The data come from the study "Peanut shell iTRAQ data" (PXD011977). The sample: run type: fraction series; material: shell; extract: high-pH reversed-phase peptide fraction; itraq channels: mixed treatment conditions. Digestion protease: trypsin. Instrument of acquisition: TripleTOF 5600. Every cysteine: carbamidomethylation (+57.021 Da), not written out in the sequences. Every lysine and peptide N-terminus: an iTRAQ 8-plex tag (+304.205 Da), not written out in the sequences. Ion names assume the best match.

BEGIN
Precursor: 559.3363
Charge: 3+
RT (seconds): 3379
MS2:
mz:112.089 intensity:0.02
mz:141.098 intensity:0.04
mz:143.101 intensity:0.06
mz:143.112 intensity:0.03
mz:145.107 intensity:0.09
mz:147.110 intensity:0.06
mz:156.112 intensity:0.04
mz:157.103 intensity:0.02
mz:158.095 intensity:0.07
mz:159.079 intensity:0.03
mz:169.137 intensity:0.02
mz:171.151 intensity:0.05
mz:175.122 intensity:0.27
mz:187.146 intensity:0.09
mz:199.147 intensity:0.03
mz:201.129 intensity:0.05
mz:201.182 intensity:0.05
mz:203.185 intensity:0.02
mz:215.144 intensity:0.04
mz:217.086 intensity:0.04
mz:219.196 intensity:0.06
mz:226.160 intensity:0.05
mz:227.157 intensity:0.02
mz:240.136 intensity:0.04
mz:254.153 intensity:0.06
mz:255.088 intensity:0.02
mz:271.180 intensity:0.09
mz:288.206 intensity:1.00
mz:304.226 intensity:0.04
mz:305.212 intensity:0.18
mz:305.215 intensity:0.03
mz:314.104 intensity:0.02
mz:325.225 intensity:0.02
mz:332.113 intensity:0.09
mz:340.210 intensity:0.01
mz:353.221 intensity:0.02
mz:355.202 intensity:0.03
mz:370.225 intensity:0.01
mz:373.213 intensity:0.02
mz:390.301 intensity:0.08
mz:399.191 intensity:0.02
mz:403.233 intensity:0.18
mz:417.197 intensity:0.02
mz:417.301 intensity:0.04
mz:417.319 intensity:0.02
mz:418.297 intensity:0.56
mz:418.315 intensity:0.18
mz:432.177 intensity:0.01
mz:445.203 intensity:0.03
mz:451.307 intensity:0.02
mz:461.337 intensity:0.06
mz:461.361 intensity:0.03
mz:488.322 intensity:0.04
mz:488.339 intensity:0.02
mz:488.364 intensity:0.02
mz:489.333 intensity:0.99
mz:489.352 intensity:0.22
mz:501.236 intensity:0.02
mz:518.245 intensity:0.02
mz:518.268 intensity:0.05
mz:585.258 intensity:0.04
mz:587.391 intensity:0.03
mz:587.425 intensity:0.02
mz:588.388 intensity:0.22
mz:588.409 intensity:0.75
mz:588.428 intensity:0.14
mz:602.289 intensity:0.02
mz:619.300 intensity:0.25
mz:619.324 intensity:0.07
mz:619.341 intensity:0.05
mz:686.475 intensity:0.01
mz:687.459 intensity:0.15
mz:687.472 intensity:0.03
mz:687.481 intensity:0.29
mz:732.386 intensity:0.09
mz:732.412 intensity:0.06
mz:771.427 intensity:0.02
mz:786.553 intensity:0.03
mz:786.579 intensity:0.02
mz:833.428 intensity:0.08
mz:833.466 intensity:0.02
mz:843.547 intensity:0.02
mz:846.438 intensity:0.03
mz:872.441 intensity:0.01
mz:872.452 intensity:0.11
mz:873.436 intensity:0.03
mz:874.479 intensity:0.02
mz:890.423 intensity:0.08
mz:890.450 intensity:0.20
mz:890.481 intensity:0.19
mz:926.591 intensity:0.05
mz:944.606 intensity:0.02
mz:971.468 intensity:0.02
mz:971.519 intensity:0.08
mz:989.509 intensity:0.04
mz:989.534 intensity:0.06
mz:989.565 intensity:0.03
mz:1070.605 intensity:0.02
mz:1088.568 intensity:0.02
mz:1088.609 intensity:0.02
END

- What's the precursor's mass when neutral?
  It is 1674.987 Da, since (m/z − 1.00728) × 3 gives that value.

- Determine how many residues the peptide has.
  Length: 13 residues.

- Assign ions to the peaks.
  175.122 → y1 +R
288.206 → y2 +I
403.233 → y3 +D
619.300 → y5 +TD
732.386 → y6 +I
833.428 → y7 +T
890.450 → y8 +G
989.534 → y9 +V
1088.609 → y10 +V
418.297 → b1 +I
489.333 → b2 +A
588.409 → b3 +V
687.472 → b4 +V
786.553 → b5 +V
843.547 → b6 +G
944.606 → b7 +T
158.095 → y1-17
271.180 → y2-17
501.236 → y4-17
602.289 → y5-17
872.452 → y8-18
873.436 → y8-17
971.519 → y9-18
1070.605 → y10-18
926.591 → b7-18
390.301 → a1
461.337 → a2
305.212 → whole tag

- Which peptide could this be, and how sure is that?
  1. IAVVVGTITDDIR, very strong

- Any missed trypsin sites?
  Missed sites: 0.

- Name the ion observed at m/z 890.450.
  The peak at m/z 890.450 belongs to y8, i.e. the last 8 residues (GTITDDIR), charge 1+.